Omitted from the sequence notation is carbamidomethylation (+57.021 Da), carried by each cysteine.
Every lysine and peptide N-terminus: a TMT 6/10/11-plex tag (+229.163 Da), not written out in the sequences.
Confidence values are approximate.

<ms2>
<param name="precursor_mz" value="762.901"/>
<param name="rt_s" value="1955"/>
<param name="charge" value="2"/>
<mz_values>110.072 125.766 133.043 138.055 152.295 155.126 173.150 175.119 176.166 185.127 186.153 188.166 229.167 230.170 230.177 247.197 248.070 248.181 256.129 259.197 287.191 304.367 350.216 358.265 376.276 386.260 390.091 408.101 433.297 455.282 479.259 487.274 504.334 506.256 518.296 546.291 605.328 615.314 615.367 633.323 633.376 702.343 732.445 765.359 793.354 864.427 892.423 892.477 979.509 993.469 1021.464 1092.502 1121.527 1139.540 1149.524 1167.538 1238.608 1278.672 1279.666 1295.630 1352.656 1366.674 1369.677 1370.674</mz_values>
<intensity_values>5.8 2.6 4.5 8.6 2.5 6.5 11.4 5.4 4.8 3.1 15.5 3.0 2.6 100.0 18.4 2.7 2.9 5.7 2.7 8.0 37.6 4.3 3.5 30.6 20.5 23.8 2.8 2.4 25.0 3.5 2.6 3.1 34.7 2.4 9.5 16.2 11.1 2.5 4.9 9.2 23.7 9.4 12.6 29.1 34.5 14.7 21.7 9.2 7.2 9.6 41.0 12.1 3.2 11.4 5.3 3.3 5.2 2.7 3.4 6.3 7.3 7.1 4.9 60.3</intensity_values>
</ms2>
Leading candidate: GVCSCVEAGK (near certain, 99%)
PTMs: only the fixed ones
Molecular formula: C57[13C]8H111N15[15N]2O20S2
Bond coverage: 9 of 9
Protein: DNA (cytosine-5)-methyltransferase 1 (DNMT1, P26358)
Organism: Homo sapiens
Order not fixed by the main ion series: none
Fragment annotation: 133.043: imm C(cam), 230.170: cleaved tag, 248.070: CS internal, 259.197: a1, 287.191: b1, 358.265: a2, 376.276: y1, 386.260: b2, 390.091: CSC-H2O internal, 408.101: CSC internal, 433.297: y2, 504.334: y3, 518.296: a3, 546.291: b3, 605.328: a4, 615.314: b4-H2O, 615.367: y4-H2O, 633.323: b4, 633.376: y4, 732.445: y5, 765.359: a5, 793.354: b5, 864.427: a6, 892.423: b6, 892.477: y6, 979.509: y7, 993.469: a7, 1021.464: b7, 1092.502: b8, 1121.527: y8-H2O, 1139.540: y8, 1149.524: b9, 1238.608: y9

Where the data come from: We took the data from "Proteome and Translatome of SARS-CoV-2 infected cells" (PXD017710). The specimen is from Homo sapiens. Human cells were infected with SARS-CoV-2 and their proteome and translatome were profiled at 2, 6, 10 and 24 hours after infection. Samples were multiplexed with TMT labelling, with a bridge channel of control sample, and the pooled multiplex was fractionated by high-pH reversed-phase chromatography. Conditions of this sample: run type: fraction series; material: cells; fraction: 4. Enzymatic digestion was performed using trypsin. Data were collected with HCD fragmentation on Q Exactive HF.